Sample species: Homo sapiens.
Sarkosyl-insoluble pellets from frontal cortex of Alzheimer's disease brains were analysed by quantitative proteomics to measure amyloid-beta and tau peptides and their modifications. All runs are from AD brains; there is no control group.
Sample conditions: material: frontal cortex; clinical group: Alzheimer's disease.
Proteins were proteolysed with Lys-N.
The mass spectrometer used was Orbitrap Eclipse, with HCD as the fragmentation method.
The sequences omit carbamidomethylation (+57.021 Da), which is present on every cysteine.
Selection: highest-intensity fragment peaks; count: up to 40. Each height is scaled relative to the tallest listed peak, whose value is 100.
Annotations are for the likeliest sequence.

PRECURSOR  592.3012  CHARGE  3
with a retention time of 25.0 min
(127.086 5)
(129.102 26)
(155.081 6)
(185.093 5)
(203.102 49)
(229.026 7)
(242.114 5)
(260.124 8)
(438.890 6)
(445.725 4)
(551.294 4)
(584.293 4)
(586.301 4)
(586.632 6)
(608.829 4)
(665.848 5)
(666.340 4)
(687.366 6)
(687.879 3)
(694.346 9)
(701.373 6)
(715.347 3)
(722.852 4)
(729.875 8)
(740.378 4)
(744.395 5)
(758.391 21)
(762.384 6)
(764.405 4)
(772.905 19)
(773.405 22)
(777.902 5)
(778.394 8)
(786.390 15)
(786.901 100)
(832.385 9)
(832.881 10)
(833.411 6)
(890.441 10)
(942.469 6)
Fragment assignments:
- GP-CO internal, 127.086
- GP internal, 155.081
- y2-H2O, 185.093
- y2, 203.102
- y3-H2O, 242.114
- y3, 260.124
- b12++, 445.725
- b7, 551.294
- p-H2O+++, 586.301
- p-NH3+++, 586.632
- b15++, 608.829
- b17++, 665.848
- b9-H2O, 687.366
- b18++, 701.373
- y9, 715.347
- b19++, 729.875
- b20++, 758.391
- b10, 762.384
- b21-H2O++, 777.902
- b21-NH3++, 778.394
- y10, 786.390
- b21++, 786.901
- b11, 833.411
- b12, 890.441
- y12, 942.469
Rank 1: KGPGPGGPGGAGVARGGAGGGPS
How sure: confident
Mods: none
Molecular formula: C73H119N27O25
Calculated mass: 1773.8870 Da
Bond coverage: 12 of 22
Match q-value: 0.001
Taxon: Homo sapiens
Precursor neutral mass: 1773.882 Da
Peptide ends: one end was not made by the enzyme
Order not fixed by the main ion series: K1-G7, P8-G10, P22-S23